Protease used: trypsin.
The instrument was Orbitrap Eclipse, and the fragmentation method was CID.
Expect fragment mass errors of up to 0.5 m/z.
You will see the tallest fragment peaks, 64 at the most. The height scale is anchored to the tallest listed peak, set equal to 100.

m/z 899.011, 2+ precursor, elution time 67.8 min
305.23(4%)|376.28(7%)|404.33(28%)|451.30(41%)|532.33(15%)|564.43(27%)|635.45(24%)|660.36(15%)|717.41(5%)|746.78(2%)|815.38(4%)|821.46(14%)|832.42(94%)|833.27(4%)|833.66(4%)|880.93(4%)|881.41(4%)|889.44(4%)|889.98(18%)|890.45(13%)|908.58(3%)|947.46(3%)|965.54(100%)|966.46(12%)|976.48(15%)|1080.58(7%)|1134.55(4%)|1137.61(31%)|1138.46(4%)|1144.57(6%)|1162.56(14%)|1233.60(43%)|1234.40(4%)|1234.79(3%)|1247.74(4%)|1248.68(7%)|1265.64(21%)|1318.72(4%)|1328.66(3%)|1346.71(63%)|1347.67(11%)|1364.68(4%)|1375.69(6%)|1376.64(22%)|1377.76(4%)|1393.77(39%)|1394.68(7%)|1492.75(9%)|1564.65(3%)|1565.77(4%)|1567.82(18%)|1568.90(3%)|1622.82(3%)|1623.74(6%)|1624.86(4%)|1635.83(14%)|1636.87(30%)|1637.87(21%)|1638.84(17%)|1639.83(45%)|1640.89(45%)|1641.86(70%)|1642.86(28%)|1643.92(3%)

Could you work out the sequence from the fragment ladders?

Precursor at m/z 899.011 and 2+, hence neutral mass 1796.007 Da.

We read the y series from the C-terminus, starting from water plus a proton (19.018):
y1 451.30: +432.28 = K(+304.21)
y2 564.43: +113.13 = L/I
y3 635.45: +71.02 = A
y4 821.46: +186.01 = W
y5 908.58: +87.12 = S
y6 965.54: +56.96 = G
y7 1080.58: +115.04 = D
y8 1137.61: +57.03 = G
y9 1265.64: +128.03 = Q
y10 1393.77: +128.13 = Q
Interval from the last y ion to the full peptide (MH+): 403.24 = V with the terminal +304.21

Series: b; read from: N-terminus; start: a proton (1.007):
b1 404.33: +403.32 = V with the terminal +304.21
b2 532.33: +128.00 = Q
b3 660.36: +128.03 = Q
b4 717.41: +57.05 = G
b5 832.42: +115.01 = D
b6 889.44: +57.02 = G
b7 976.48: +87.04 = S
b8 1162.56: +186.08 = W
b9 1233.60: +71.04 = A
b10 1346.71: +113.11 = L/I
From the final b ion to the whole peptide (MH+ minus water): 432.29 = K(+304.21)

Sequence matched: [TMTpro]-VQQGDGSWALK[TMTpro] (theoretical mass 1796.008 Da). The steps do not tell L from I, so the letters chosen there are not shown by the ladders.

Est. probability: 0.99
Matched peaks:
- 451.30: y1
- 564.43: y2
- 635.45: y3
- 821.46: y4
- 908.58: y5
- 965.54: y6
- 1080.58: y7
- 1137.61: y8
- 1265.64: y9
- 1393.77: y10
- 404.33: b1
- 532.33: b2
- 660.36: b3
- 717.41: b4
- 832.42: b5
- 889.44: b6
- 976.48: b7
- 1162.56: b8
- 1233.60: b9
- 1346.71: b10
- 947.46: y6-18
- 1247.74: y9-18
- 1248.68: y9-17
- 1375.69: y10-18
- 1376.64: y10-17
- 815.38: b5-17
- 1144.57: b8-18
- 1328.66: b10-18
- 376.28: a1
- 1134.55: a8
- 1318.72: a10
- 889.98: parent-18^2
- 833.27: b5 M+1
- 966.46: y6 M+1
- 1138.46: y8 M+1
- 1234.40: b9 M+1
- 1347.67: b10 M+1
- 1377.76: y10-17 M+1
- 1394.68: y10 M+1